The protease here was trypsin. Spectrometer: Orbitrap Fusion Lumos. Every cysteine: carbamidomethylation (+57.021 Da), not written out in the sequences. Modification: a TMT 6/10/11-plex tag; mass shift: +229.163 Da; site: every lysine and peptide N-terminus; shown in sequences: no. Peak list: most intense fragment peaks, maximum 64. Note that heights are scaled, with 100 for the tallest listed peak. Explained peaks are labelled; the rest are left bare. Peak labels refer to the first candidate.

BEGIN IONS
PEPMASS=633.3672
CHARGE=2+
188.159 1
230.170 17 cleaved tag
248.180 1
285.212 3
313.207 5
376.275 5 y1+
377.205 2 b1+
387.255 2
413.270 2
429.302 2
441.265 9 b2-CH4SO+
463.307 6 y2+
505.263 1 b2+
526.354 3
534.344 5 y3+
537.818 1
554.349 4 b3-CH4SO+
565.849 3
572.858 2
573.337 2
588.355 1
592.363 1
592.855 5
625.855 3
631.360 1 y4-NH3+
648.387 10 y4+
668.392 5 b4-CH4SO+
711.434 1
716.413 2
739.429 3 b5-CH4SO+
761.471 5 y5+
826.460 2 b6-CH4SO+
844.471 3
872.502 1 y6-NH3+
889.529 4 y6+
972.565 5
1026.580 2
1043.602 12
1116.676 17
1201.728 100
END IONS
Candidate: M(+15.99)QINASK, 99%
Precursor mass error: -1.3 ppm
Measured neutral mass: 1264.720 Da
Order not shown by the fragments: none